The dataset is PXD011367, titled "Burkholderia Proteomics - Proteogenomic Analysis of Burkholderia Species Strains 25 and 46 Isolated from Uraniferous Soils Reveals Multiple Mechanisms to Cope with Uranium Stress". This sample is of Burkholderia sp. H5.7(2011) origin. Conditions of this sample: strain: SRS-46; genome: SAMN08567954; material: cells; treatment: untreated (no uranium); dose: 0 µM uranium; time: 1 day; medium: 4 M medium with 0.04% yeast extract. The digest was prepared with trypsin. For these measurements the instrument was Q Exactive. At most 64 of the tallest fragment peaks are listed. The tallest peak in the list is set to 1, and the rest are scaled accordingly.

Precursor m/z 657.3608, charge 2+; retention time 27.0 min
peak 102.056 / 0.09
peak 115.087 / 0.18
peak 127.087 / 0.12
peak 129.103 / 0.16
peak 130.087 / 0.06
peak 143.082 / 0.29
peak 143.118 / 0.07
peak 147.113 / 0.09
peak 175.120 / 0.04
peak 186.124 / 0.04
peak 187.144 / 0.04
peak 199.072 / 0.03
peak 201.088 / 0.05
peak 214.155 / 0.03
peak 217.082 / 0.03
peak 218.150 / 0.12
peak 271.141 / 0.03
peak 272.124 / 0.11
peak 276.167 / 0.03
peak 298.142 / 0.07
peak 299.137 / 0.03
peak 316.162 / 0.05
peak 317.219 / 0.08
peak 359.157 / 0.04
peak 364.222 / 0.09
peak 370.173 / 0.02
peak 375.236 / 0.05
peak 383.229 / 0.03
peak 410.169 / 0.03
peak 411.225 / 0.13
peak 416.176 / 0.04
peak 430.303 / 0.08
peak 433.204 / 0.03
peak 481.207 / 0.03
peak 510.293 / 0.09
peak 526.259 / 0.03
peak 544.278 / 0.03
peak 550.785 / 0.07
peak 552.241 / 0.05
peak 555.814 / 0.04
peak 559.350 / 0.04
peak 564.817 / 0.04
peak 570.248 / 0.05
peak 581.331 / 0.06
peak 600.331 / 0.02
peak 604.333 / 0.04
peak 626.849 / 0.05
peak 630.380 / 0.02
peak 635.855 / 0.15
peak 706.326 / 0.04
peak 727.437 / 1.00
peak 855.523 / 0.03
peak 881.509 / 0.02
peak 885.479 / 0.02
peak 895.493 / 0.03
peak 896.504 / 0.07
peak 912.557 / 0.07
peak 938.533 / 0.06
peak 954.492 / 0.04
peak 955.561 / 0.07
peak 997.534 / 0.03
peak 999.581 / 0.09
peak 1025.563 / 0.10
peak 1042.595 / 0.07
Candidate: AAESGK[Carbamyl]PAEIVAK
Confidence: fairly high, 90%
Formula: C56H96N16O20; Precursor mass error: +6.4 ppm; Backbone bonds with an ion: 11 of 12
Fragment matches: 102.06 is Imm-E, 115.09 is a2, 129.10 is y1-H2O, 130.09 is y1-NH3, 143.08 is b2, 147.11 is y1, 199.07 is int ES-H2O, 201.09 is int AE, 217.08 is int ES, 218.15 is y2, 272.12 is b3, 298.14 is int PAE, 316.16 is int SGK[Carbamyl], 317.22 is y3, 359.16 is b4, 364.22 is y7++, 411.23 is int PAEI, 416.18 is b5, 430.30 is y4, 510.29 is int PAEIV, 559.35 is y5, 570.25 is b6-NH3, 581.33 is int PAEIVA, 630.38 is y6, 727.44 is y7, 881.51 is y8-NH3, 938.53 is y9-NH3, 955.56 is y9, 1025.56 is y10-NH3, 1042.60 is y10